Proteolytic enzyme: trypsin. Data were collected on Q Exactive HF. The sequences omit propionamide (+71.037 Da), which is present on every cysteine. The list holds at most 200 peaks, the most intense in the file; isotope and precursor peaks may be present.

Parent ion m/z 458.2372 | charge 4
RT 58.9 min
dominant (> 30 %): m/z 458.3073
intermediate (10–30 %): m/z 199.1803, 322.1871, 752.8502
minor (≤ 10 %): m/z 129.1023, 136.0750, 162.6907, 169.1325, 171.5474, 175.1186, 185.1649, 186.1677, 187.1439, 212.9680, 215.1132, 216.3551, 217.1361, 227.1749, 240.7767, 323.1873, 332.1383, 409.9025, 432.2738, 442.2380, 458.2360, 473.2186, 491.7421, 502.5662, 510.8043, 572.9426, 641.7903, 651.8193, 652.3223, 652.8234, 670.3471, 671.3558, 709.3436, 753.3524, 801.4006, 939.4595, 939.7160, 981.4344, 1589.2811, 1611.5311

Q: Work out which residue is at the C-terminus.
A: Arginine (R)

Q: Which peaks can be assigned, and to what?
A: 175.12 y1, 199.18 a2, 227.17 b2, 322.19 y2, 323.19 y2 13C, 458.24 precursor^4+, 473.22 y11^3+, 651.82 y10^2+, 652.32 y10^2+ 13C, 652.82 y10^2+ 13C2, 752.85 y12^2+, 753.35 y12^2+ 13C

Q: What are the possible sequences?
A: LLVSDHSREGWLDFR (almost certain)

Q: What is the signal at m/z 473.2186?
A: m/z 473.2186 is assigned as y11^3+, that is, the last 11 residues (DHSREGWLDFR), charge 3+.

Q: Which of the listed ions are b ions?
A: b2.

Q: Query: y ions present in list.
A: y1, y2, y10, y11 and y12.